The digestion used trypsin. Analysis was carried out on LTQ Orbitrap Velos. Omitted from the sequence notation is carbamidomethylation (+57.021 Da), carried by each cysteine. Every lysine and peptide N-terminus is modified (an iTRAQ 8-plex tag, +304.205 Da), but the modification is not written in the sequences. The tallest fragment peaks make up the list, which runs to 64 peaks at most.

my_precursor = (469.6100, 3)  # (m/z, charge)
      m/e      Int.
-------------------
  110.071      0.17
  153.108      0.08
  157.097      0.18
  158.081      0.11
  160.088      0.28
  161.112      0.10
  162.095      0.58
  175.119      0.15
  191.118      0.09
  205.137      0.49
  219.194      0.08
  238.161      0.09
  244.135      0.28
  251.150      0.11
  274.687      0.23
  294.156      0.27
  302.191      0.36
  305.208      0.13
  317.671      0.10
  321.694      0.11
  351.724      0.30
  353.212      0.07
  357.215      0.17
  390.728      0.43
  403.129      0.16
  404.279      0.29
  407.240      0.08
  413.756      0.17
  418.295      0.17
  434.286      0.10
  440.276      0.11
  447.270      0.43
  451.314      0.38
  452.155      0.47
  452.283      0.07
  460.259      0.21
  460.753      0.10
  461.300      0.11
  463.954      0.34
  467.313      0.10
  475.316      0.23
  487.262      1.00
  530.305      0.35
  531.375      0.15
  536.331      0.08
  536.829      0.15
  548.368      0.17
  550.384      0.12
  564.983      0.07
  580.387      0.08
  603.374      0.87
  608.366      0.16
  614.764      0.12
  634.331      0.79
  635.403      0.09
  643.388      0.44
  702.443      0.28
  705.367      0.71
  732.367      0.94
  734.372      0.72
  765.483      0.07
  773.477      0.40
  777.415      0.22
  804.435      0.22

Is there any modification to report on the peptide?
None to report.

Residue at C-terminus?
R, arginine.

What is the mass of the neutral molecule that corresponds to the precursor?
With 1.00728 as the proton mass, (m/z − 1.00728) × 3 = 1405.808 Da.

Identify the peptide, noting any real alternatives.
1) VAQVAFPSQR: 0.99

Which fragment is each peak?
175.119 y1; 244.135 y4^2; 317.671 y5^2; 404.279 b1; 475.316 b2; 487.262 y4; 603.374 b3; 634.331 y5; 702.443 b4; 705.367 y6; 773.477 b5; 804.435 y7

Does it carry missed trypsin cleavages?
Missed sites: 0.

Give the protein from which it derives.
Uncharacterized protein (PHATRDRAFT_45547, B7FY21), residues 422 to 431.